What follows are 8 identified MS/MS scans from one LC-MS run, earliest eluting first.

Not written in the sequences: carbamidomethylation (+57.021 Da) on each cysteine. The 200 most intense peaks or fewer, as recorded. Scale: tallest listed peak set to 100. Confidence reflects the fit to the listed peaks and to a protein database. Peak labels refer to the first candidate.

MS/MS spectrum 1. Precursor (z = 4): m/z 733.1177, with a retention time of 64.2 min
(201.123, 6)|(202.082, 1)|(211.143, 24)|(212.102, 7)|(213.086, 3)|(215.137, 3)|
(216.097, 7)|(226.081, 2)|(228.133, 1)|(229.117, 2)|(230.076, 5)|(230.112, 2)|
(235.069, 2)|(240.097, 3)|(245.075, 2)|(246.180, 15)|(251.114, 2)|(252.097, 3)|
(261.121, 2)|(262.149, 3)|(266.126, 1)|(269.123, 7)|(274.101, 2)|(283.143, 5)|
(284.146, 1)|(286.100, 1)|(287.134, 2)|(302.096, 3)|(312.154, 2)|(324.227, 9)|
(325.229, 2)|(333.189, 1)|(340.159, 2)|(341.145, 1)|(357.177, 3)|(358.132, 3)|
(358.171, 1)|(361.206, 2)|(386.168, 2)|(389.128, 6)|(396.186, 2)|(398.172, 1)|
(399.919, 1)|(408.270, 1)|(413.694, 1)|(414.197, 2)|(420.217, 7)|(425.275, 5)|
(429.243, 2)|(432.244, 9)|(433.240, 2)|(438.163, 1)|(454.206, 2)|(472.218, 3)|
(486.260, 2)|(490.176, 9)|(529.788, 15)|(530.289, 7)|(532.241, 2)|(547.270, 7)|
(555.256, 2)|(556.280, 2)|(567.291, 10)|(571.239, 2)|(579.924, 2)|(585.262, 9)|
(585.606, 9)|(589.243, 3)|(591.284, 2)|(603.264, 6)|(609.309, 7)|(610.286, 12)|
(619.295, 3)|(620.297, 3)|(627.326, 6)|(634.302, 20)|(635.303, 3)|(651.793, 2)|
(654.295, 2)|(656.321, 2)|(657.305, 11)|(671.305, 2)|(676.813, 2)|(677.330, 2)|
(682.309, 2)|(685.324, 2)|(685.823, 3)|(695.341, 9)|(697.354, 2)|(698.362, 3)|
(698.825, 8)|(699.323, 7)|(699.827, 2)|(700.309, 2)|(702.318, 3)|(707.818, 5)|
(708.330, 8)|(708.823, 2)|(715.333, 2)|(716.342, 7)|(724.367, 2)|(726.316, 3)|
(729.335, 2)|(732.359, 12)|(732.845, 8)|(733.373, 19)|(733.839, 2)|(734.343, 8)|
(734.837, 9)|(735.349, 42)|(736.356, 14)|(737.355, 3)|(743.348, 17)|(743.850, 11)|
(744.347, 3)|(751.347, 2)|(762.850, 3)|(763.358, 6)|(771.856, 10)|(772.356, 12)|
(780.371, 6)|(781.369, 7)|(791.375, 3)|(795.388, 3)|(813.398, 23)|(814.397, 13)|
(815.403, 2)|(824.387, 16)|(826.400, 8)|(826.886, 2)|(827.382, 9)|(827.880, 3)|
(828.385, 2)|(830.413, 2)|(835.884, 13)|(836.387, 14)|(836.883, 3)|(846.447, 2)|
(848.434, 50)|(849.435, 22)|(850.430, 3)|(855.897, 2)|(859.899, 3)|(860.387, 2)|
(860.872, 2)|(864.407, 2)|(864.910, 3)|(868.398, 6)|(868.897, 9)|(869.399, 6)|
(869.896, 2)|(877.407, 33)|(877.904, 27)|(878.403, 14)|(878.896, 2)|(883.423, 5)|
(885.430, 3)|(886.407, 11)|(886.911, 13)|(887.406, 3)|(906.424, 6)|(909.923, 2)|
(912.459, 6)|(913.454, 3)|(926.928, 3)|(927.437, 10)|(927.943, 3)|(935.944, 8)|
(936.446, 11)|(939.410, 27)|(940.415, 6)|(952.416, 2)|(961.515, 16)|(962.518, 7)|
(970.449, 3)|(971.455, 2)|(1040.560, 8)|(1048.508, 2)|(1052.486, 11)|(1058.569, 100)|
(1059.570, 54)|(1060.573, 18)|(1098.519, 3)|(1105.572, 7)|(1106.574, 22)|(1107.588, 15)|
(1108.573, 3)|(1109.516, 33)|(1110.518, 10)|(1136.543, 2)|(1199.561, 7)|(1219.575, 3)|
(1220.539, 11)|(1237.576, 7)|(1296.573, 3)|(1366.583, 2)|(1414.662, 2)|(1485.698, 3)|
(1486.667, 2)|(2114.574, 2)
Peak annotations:
246.180 → y2
361.206 → y3
432.244 → y4
547.270 → y5
634.302 → y6
735.349 → y7
848.434 → y8
961.515 → y9
1058.569 → y10
529.788 → y10²⁺
429.243 → b4
486.260 → b5
697.354 → b7
826.400 → b8
883.423 → b9
970.449 → b10
1098.519 → b11
1199.561 → b12
657.305 → b13²⁺
1414.662 → b14
472.218 → b14³⁺
1485.698 → b15
743.348 → b15²⁺
771.856 → b16²⁺
835.884 → b17²⁺
886.407 → b18²⁺
935.944 → b19²⁺
830.413 → y8-H2O
1040.560 → y10-H2O
1296.573 → b13-NH3
698.825 → b14-H2O²⁺
734.837 → b15-NH3²⁺
762.850 → b16-H2O²⁺
826.886 → b17-H2O²⁺
827.382 → b17-NH3²⁺
877.407 → b18-H2O²⁺
927.437 → b19-NH3²⁺
201.123 → internal TV
211.143 → internal PL
212.102 → internal PN
215.137 → internal LT
216.097 → internal SQ
230.076 → internal GDG
230.112 → internal QT
269.123 → internal GPN
274.101 → internal EGS
287.134 → internal NTA
302.096 → internal DAD
324.227 → internal PLL
341.145 → internal PNE
358.171 → internal KGDG
389.128 → internal SDAD
425.275 → internal PLLT
325.229 → internal PLL isotope
530.289 → y10²⁺ isotope
635.303 → y6 isotope
698.362 → b7 isotope
699.323 → b14-H2O²⁺ isotope
699.827 → b14-H2O²⁺ 2nd isotope
736.356 → y7 isotope
737.355 → y7 2nd isotope
743.850 → b15²⁺ isotope
744.347 → b15²⁺ 2nd isotope
763.358 → b16-H2O²⁺ isotope
772.356 → b16²⁺ isotope
827.880 → b17-NH3²⁺ isotope
828.385 → b17-NH3²⁺ 2nd isotope
836.387 → b17²⁺ isotope
836.883 → b17²⁺ 2nd isotope
849.435 → y8 isotope
877.904 → b18-H2O²⁺ isotope
878.403 → b18-H2O²⁺ 2nd isotope
886.911 → b18²⁺ isotope
887.406 → b18²⁺ 2nd isotope
927.943 → b19-NH3²⁺ isotope
936.446 → b19²⁺ isotope
962.518 → y9 isotope
971.455 → b10 isotope
1059.570 → y10 isotope
1060.573 → y10 2nd isotope
Likeliest peptide: KKGDGPNEGSQTNTAGQTVPLLTSDADVK as its M+1 isotope
Confidence: 98%
Formula: C121H202N36O48
Intensity explained: 59%
Bond coverage: 23 of 28
From protein: Calcium-transporting ATPase (MEDL_42042, A0A8S3TCB2)
Order not fixed by the main ion series: K1-D4, P6-N7, V28-K29

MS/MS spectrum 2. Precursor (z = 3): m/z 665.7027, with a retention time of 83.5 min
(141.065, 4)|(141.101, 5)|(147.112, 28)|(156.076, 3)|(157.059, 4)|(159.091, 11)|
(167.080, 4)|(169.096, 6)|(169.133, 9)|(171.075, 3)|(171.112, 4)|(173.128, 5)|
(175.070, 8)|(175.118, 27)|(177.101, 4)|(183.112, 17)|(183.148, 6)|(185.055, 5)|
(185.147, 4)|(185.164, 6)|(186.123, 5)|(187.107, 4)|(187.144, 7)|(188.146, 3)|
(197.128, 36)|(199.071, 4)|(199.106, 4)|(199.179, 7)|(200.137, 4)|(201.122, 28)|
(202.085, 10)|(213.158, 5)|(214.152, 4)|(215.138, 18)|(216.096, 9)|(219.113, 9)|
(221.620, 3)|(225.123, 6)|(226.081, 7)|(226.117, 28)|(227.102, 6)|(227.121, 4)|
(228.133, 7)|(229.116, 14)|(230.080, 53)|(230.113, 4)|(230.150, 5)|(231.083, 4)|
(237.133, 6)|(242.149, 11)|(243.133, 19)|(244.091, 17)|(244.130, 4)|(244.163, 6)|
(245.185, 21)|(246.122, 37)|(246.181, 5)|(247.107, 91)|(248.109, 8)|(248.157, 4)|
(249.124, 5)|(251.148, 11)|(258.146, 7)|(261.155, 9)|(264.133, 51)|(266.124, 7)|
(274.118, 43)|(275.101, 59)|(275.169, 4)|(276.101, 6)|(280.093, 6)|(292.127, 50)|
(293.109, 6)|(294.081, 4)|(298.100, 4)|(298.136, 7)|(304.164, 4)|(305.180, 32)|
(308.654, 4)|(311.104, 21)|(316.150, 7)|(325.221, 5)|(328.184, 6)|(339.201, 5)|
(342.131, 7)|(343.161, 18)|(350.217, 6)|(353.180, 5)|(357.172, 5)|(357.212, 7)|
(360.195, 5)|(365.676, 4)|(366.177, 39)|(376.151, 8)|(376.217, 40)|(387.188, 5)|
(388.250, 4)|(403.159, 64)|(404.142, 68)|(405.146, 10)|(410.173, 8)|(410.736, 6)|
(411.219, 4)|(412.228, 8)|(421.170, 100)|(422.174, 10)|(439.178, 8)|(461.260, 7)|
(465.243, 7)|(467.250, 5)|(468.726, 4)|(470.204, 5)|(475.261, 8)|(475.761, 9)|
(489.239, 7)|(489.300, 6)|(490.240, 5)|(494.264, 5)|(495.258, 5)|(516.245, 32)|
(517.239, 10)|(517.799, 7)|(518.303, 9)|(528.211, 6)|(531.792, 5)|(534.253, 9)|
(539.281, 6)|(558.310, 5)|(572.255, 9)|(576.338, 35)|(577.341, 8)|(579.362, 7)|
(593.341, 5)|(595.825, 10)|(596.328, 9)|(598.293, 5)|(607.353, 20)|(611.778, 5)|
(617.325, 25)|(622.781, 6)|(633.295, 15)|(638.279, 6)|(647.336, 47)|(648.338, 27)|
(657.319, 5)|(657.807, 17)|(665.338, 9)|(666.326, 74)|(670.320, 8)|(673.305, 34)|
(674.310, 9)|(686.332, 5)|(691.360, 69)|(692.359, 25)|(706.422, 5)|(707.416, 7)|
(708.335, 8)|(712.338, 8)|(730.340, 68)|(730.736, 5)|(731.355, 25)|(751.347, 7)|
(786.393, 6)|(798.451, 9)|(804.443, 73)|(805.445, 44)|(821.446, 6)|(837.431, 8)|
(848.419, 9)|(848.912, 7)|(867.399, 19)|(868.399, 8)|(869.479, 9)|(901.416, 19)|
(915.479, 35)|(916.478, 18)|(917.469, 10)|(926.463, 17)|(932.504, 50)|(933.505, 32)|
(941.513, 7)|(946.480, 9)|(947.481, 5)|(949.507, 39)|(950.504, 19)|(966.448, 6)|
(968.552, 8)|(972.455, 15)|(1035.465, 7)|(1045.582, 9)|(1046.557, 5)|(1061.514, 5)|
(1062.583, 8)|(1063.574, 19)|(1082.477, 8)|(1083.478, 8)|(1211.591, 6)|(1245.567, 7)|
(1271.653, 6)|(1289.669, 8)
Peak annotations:
147.112 → y1
248.157 → y2
305.180 → y3
376.217 → y4
489.300 → y5
576.338 → y6
691.360 → y7
804.443 → y8
932.504 → y9
1045.582 → y10
357.212 → b3
607.353 → b5
706.422 → b6
410.736 → b7²⁺
949.507 → b8
475.261 → b8²⁺
1062.583 → b9
531.792 → b9²⁺
595.825 → b10²⁺
230.150 → y2-H2O
915.479 → y9-NH3
1271.653 → y12-NH3
339.201 → b3-H2O
579.362 → a5
230.113 → internal AGT
242.149 → internal LAG
298.136 → internal LDS-H2O
316.150 → internal LDS
343.161 → internal VNE
350.217 → internal LHV
357.172 → internal NEL
366.177 → internal DLH
387.188 → internal DSLA
465.243 → internal DLHV
475.761 → b8²⁺ isotope
577.341 → y6 isotope
596.328 → b10²⁺ isotope
692.359 → y7 isotope
805.445 → y8 isotope
916.478 → y9-NH3 isotope
933.505 → y9 isotope
950.504 → b8 isotope
Likeliest peptide: LKDLHVNELQLDSLAGTK as its M+1 isotope
Confidence: 99%
Formula: C87H148N24O29
Intensity explained: 27%
Bond coverage: 14 of 17
From protein: FAS1 domain-containing protein (MEDL_61382, A0A8S3V683)
Order not fixed by the main ion series: L1-D3, L4-H5

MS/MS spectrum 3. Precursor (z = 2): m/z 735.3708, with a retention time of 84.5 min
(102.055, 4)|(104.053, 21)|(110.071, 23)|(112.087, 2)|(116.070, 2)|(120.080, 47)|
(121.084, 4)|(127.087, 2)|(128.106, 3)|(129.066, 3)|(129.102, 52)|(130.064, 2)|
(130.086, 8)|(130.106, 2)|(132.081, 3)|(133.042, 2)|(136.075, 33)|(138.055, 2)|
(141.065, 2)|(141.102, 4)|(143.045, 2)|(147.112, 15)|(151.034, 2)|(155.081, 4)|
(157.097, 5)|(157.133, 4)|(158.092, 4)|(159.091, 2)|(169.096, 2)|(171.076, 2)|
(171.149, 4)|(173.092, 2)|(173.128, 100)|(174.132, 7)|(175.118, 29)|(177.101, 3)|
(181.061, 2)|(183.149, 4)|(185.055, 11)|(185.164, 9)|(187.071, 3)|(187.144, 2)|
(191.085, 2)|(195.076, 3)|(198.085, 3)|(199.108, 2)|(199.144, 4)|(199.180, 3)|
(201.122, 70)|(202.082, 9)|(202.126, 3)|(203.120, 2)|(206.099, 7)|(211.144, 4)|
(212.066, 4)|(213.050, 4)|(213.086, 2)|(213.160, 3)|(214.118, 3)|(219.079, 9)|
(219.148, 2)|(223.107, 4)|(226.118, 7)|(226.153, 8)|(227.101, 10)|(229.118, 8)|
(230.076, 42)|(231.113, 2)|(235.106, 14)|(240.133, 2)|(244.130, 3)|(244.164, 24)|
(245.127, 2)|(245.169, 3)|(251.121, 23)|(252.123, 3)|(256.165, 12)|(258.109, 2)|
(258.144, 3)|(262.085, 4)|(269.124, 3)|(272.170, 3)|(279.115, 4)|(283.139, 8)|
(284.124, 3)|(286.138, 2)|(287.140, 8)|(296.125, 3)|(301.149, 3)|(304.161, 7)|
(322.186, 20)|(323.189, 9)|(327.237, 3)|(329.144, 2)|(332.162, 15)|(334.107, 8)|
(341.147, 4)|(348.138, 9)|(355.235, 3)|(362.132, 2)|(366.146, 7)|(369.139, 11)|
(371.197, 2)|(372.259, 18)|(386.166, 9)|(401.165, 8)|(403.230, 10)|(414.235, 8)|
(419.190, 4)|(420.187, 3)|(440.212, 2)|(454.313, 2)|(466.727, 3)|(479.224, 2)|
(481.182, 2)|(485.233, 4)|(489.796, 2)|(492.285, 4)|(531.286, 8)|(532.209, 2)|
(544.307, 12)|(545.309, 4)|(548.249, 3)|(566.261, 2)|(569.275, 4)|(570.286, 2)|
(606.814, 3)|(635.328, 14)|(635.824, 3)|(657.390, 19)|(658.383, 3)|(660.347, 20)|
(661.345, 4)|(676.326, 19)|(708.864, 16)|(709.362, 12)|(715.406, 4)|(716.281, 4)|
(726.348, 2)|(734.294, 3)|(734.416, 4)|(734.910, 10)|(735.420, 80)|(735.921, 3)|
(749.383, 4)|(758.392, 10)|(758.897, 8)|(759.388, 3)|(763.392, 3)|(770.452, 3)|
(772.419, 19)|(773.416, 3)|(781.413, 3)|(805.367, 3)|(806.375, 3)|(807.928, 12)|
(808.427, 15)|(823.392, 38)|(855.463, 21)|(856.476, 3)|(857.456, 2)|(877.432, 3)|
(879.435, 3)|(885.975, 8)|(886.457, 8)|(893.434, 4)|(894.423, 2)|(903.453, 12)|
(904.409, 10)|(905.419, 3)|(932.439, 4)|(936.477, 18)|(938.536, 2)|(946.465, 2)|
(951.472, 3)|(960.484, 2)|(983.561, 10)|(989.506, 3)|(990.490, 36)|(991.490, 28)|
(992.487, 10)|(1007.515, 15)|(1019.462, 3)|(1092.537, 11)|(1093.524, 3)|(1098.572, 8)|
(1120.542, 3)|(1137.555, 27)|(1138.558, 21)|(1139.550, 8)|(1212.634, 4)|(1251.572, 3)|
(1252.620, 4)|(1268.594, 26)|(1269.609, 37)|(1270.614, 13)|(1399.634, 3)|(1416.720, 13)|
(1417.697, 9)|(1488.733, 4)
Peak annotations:
147.112 → y1
244.164 → y2
372.259 → y3
544.307 → y5
657.390 → y6
772.419 → y7
903.453 → y8
990.490 → y9
1137.555 → y10
1268.594 → y11
201.122 → b2
332.162 → b3
566.261 → b5
129.102 → y1-H2O
130.086 → y1-NH3
226.153 → y2-H2O
355.235 → y3-NH3
1251.572 → y11-NH3
548.249 → b5-H2O
173.128 → a2
726.348 → precursor-NH3²⁺
286.138 → internal DLG
301.149 → internal GDK
334.107 → internal SMD
348.138 → internal MFS-H2O
366.146 → internal MFS
401.165 → internal DLGD
414.235 → internal LGDK
104.053 → imm M
120.080 → imm F
121.084 → imm F isotope
130.106 → y1-H2O isotope
174.132 → a2 isotope
202.126 → b2 isotope
245.169 → y2 isotope
545.309 → y5 isotope
773.416 → y7 isotope
991.490 → y9 isotope
992.487 → y9 2nd isotope
1138.558 → y10 isotope
Likeliest peptide: TVMFSMDLGDKPK as its M+1 isotope
Confidence: 90%
Formula: C64H105N15O20S2
Intensity explained: 38%
Bond coverage: 10 of 12
From protein: TMED2 (MEDL_67900, A0A8S3VIF2)
Order not fixed by the main ion series: T1-V2, G9-D10

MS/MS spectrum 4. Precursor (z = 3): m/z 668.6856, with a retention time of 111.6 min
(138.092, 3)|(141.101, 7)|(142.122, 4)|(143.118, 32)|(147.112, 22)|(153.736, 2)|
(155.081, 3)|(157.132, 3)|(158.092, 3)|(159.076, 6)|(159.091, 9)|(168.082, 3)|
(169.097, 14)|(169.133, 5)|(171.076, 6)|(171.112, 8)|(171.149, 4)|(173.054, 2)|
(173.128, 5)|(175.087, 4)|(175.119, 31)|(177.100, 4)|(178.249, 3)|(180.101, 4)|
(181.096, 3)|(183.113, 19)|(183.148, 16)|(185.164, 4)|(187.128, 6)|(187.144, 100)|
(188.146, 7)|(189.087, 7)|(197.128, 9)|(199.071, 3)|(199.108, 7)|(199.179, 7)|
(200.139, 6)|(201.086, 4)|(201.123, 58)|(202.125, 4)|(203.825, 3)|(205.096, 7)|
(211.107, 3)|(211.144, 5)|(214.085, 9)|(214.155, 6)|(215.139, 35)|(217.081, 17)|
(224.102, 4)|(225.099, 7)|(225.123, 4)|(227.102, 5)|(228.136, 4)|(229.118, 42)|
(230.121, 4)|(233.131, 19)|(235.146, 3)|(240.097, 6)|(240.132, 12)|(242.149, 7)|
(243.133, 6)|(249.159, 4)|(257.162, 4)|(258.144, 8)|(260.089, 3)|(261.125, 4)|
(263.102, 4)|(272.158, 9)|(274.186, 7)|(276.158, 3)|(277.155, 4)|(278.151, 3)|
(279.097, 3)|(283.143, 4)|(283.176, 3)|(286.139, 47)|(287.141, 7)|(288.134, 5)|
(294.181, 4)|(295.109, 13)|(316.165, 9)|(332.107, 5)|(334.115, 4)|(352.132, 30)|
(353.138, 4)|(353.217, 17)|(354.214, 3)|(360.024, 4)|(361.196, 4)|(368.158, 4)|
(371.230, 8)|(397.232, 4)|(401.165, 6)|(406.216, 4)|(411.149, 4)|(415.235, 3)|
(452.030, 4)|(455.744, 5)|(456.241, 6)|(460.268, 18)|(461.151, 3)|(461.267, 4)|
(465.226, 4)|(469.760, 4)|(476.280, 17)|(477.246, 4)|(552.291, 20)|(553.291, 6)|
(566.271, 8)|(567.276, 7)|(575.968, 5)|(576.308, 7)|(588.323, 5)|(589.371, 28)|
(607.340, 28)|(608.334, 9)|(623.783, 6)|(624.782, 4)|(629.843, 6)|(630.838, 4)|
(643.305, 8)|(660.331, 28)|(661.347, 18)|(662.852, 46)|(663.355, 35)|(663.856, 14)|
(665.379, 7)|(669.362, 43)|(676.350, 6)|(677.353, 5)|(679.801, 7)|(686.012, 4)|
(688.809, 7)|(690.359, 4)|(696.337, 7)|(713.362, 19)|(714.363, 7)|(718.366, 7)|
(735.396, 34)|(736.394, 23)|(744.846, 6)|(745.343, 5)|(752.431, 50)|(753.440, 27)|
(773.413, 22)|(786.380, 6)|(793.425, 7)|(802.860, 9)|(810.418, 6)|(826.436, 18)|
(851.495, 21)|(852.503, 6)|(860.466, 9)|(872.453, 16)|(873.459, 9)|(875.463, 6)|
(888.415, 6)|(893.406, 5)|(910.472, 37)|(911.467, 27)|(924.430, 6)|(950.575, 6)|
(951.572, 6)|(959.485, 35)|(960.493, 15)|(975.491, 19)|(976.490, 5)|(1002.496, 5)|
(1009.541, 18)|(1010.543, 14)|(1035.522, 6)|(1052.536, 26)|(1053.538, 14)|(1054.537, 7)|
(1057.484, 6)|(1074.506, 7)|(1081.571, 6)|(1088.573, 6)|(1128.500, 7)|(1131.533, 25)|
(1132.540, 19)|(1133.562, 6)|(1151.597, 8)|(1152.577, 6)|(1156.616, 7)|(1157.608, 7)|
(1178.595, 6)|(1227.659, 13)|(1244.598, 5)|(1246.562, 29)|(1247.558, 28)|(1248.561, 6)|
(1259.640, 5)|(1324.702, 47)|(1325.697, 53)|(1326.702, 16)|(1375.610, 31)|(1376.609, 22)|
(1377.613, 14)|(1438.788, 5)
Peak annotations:
147.112 → y1
276.158 → y2
660.331 → y5
773.413 → y6
910.472 → y7
455.744 → y7²⁺
1009.541 → y8
1156.616 → y9
1227.659 → y10
1324.702 → y11
662.852 → y11²⁺
215.139 → b2
272.158 → b3
566.271 → b5
258.144 → y2-H2O
643.305 → y5-NH3
197.128 → b2-H2O
1325.697 → b12-H2O
187.144 → a2
316.165 → internal PAF
352.132 → internal GFM[Oxidation]
415.235 → internal PAFV
552.291 → internal PAFVH
665.379 → internal PAFVHI
188.146 → a2 isotope
353.138 → internal GFM[Oxidation] isotope
456.241 → y7²⁺ isotope
553.291 → internal PAFVH isotope
567.276 → b5 isotope
663.355 → y11²⁺ isotope
663.856 → y11²⁺ 2nd isotope
1010.543 → y8 isotope
1326.702 → b12-H2O isotope
Likeliest peptide: TLGFM[Oxidation]LPAFVHIQQQEK as its M+1 isotope
Confidence: 99%
Formula: C92H143N23O25S
Intensity explained: 28%
Bond coverage: 12 of 16
From protein: RNA helicase (MEDL_34609, A0A8S3SL76)
Order not fixed by the main ion series: T1-L2, F4-M5

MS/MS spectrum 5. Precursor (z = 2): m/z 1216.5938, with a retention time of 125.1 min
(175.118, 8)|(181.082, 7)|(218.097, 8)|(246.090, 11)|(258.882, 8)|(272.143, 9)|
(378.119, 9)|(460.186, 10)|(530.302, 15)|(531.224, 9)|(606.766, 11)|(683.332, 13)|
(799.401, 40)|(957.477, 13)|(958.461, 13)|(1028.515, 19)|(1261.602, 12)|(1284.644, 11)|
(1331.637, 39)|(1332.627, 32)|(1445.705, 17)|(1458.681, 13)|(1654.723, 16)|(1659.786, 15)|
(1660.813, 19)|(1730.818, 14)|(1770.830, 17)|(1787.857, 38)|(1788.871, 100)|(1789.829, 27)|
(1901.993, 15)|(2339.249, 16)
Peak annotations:
175.118 → y1
530.302 → y4
799.401 → y7
957.477 → y9
1028.515 → y10
1331.637 → y13
1659.786 → y16
1730.818 → y17
1787.857 → y18
246.090 → b2
460.186 → b4
531.224 → b5
1770.830 → y18-NH3
683.332 → b7-H2O
218.097 → a2
1788.871 → y18 isotope
Likeliest peptide: NMVDAIGANTLATMASAGPDQQVR as its M+1 isotope
Confidence: 99%
Formula: C99H167N31O36S2
Intensity explained: 61%
Bond coverage: 12 of 23
Order not fixed by the main ion series: N1-M2, V3-D4, N9-L11, A12-M14, S16-A17, G18-D20, Q21-V23

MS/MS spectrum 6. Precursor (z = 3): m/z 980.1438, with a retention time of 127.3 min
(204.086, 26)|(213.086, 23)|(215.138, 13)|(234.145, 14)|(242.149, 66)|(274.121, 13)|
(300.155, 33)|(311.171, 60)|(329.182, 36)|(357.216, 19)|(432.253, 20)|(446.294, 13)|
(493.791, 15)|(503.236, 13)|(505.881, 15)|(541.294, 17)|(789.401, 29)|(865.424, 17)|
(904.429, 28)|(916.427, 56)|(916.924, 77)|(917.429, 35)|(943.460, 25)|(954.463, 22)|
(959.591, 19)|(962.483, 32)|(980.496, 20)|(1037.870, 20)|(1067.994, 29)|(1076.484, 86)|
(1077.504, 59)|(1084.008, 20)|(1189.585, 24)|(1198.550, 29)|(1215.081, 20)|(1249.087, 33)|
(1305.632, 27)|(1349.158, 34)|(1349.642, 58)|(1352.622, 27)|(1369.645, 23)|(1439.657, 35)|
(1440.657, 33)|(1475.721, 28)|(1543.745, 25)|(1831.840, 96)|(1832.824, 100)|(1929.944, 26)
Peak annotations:
432.253 → y4
789.401 → y7
904.429 → y8
1076.484 → y10
1189.585 → y11
1352.622 → y12
1439.657 → y13
1831.840 → y17
916.427 → y17²⁺
242.149 → b2
329.182 → b3
311.171 → b3-H2O
215.138 → internal IT
916.924 → y17²⁺ isotope
917.429 → y17²⁺ 2nd isotope
1440.657 → y13 isotope
Likeliest peptide: LQSITFDTSLPGTHSYLGDDLEDISGR as its M+1 isotope
Confidence: 90%
Formula: C127H197N33O47
Intensity explained: 45%
Bond coverage: 10 of 26
From protein: CRBN (MEDL_67344, A0A8S3VLU4)
Order not fixed by the main ion series: L1-Q2, I4-L10, P11-H14, G18-D19, L21-D23, I24-R27

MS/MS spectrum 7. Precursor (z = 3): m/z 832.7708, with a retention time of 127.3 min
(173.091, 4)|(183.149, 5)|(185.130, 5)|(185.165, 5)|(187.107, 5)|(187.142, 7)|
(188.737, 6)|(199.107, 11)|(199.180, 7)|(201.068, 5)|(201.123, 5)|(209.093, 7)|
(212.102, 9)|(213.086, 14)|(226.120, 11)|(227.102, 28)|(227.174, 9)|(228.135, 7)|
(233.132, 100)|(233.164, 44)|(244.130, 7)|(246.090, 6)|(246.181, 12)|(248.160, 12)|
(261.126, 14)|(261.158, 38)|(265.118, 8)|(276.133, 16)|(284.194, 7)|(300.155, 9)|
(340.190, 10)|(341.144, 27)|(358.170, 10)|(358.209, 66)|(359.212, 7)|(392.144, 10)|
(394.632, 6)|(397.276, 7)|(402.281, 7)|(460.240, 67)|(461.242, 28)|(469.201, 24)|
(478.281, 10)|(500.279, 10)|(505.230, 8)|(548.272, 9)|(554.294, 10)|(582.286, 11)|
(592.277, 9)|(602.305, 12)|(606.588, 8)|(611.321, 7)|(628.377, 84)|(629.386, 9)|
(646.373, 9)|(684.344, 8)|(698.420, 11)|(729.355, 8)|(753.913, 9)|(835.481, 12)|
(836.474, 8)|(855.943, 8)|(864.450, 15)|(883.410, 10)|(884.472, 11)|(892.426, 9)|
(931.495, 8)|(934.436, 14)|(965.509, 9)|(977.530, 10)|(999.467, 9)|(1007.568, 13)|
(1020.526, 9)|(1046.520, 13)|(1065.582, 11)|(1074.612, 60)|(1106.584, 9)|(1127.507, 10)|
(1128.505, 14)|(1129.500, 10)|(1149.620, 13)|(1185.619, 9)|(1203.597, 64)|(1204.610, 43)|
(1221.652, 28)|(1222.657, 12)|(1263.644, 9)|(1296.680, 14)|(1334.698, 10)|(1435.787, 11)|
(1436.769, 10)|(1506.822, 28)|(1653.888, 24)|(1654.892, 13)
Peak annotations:
261.158 → y2
358.209 → y3
698.420 → y7
835.481 → y8
1007.568 → y10
1221.652 → y12
611.321 → y12²⁺
1435.787 → y14
1506.822 → y15
753.913 → y15²⁺
1653.888 → y16
261.126 → b2
244.130 → y2-NH3
233.132 → a2
228.135 → internal GGL
284.194 → internal GLL
341.144 → internal PEN
469.201 → internal PENQ
582.286 → internal PENQL
729.355 → internal PENQLF
359.212 → y3 isotope
1222.657 → y12 isotope
1654.892 → y16 isotope
Likeliest peptide: M[Oxidation]LPENQLFATLDVTAHGGLLPNK as its M+1 isotope
Confidence: 85%
Other candidates: something unlisted, probability 15%
Formula: C111H179N29O34S
Intensity explained: 33%
Bond coverage: 10 of 22
Order not fixed by the main ion series: M1-L2, P3-L7, T10-L11, D12-V13, T14-A15, G17-L20, N22-K23

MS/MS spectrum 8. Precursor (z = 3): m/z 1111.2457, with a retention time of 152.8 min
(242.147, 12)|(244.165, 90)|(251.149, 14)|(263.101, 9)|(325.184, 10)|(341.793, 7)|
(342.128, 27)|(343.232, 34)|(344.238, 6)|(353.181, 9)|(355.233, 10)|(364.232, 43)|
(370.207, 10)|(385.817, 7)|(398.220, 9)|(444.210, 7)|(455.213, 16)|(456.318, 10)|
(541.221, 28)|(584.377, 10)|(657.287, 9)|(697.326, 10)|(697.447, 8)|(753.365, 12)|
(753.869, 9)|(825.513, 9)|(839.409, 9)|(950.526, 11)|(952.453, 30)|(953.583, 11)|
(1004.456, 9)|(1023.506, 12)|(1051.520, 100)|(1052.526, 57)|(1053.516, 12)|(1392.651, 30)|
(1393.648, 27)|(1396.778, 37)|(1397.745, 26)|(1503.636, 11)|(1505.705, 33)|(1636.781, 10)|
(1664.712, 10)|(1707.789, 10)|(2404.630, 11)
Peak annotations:
244.165 → y2
343.232 → y3
456.318 → y4
584.377 → y5
697.447 → y6
825.513 → y7
953.583 → y8
1396.778 → y12
251.149 → b2
364.232 → b3
952.453 → b8
1051.520 → b9
1392.651 → b12
1505.705 → b13
753.365 → b13²⁺
1636.781 → b14
1707.789 → b15
242.147 → internal QI
342.128 → internal PDE
355.233 → internal IQI
370.207 → internal QIQ
398.220 → internal HLF
444.210 → internal ISDQ
455.213 → internal PDEI
541.221 → internal PDDNV
657.287 → internal PDEIMA
344.238 → y3 isotope
753.869 → b13²⁺ isotope
1052.526 → b9 isotope
1393.648 → b12 isotope
Likeliest peptide: LHLFPDDNVPDEIMANISDQIQQIQIVPK as its M+1 isotope
Confidence: 95%
Formula: C148H236N38O47S
Intensity explained: 81%
Bond coverage: 16 of 28
From protein: Large ribosomal subunit protein uL13m (MEDL_4776, A0A8S3PYX7)
Order not fixed by the main ion series: L1-H2, F4-N8, P10-E12, N16-I17, S18-I21, P28-K29

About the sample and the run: The biological material was derived from Mytilus edulis. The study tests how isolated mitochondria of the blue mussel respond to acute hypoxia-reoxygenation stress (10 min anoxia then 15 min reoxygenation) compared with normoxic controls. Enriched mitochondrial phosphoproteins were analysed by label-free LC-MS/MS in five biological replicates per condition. Proteolysis was carried out with trypsin. Data acquired on Q Exactive.